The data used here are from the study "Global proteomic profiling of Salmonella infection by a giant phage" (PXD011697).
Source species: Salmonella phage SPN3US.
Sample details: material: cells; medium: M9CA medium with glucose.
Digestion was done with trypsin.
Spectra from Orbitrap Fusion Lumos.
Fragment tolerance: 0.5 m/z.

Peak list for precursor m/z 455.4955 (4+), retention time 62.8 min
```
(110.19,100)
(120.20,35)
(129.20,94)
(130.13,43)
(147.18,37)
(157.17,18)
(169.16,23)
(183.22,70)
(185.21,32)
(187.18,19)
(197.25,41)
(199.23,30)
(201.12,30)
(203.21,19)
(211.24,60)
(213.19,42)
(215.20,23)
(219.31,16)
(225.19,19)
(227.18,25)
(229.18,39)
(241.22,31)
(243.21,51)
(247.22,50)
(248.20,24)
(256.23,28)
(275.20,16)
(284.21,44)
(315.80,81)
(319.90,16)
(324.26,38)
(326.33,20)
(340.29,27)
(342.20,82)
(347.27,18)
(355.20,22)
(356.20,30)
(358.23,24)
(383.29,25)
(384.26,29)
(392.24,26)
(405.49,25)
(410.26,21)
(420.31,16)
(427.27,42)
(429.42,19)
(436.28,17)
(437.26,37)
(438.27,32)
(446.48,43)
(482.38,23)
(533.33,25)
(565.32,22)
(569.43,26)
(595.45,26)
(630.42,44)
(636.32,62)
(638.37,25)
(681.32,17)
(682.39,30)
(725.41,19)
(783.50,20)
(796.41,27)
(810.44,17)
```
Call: (+26)-LGMKPGEAIEHPWVTK
Est. probability: 85%
Other contenders: none
Mass error: +1.7 ppm | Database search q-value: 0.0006 | Measured neutral mass: 1817.953 Da
Fragment matches:
- imm. H, 110.19
- y(1)-H2O, 129.20
- y(1), 147.18
- a(2), 169.16
- b(2), 197.25
- y(3), 347.27
- y(4), 533.33
- b(11)++, 595.45
- y(5), 630.42
- y(12)++, 682.39
- b(8), 810.44